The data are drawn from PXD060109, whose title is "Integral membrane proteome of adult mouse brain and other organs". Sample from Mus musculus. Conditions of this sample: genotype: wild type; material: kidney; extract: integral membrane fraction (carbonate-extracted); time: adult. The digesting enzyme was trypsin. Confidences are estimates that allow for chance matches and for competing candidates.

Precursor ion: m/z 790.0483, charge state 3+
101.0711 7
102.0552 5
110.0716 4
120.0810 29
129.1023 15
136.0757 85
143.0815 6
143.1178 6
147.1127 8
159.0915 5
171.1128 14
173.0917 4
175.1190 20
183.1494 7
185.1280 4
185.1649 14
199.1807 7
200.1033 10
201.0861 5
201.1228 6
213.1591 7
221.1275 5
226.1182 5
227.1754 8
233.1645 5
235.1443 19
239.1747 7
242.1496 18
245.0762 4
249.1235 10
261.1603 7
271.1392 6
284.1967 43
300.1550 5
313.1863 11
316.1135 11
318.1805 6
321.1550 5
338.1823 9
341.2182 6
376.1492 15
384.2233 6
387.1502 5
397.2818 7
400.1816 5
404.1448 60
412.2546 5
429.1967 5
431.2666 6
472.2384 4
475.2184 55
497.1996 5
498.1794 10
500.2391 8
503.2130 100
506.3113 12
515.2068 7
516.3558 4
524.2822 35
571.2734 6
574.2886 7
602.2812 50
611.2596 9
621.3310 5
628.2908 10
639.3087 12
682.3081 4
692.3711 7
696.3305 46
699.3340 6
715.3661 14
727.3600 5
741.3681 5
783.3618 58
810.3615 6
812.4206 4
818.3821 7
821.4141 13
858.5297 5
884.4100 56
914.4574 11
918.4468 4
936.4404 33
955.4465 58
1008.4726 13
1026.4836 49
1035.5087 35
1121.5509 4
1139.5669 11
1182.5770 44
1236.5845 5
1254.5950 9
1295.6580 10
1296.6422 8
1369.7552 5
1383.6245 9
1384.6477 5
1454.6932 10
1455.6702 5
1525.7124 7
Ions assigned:
175.1190 y(1)
338.1823 y(2)
524.2822 y(4)
639.3087 y(5)
696.3305 y(6)
783.3618 y(7)
884.4100 y(8)
955.4465 y(9)
1026.4836 y(10)
1139.5669 y(11)
1254.5950 y(12)
1525.7124 y(15)
404.1448 b(3)
503.2130 b(4)
602.2812 b(5)
715.3661 b(6)
914.4574 b(8)
321.1550 y(2)-NH3
1008.4726 y(10)-H2O
1121.5509 y(11)-H2O
1236.5845 y(12)-H2O
818.3821 y(16)-H2O++
376.1492 a(3)
475.2184 a(4)
574.2886 a(5)
143.0815 int. AA
173.0917 int. AT
185.1280 int. LA
185.1649 int. VI-CO
200.1033 int. QA
201.0861 int. AE
213.1591 int. VI
242.1496 int. IQ
245.0762 int. ED
271.1392 int. QAA
300.1550 int. DLA
313.1863 int. IQA
316.1135 int. AED
341.2182 int. VIQ
384.2233 int. IQAA
387.1502 int. AAED
400.1816 int. QAAE
412.2546 int. VIQA
429.1967 int. AEDL
101.0711 immonium Q
102.0552 immonium E
136.0757 immonium Y
ID: (-17.03)-QEYVVIQAAEDLAATSGDSVYR - very strong
Modified residues: cyclisation to pyroglutamate on the N-terminus
Error: +0.0 ppm
Share of listed intensity explained: 64%
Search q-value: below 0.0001
Source protein: Glutamyl aminopeptidase (Enpep, P16406)
Location: 158-179
Species: Mus musculus
Probable second peptide in the scan: GLLLFVDEADAFLR [z=2] - b(2) 171.1128, b(3) 284.1967, b(4) 397.2818, y(4) 506.3113, y(5) 621.3310, y(6) 692.3711, y(7) 821.4141, y(8) 936.4404, y(9) 1035.5087, y(10) 1182.5770, y(11) 1295.6580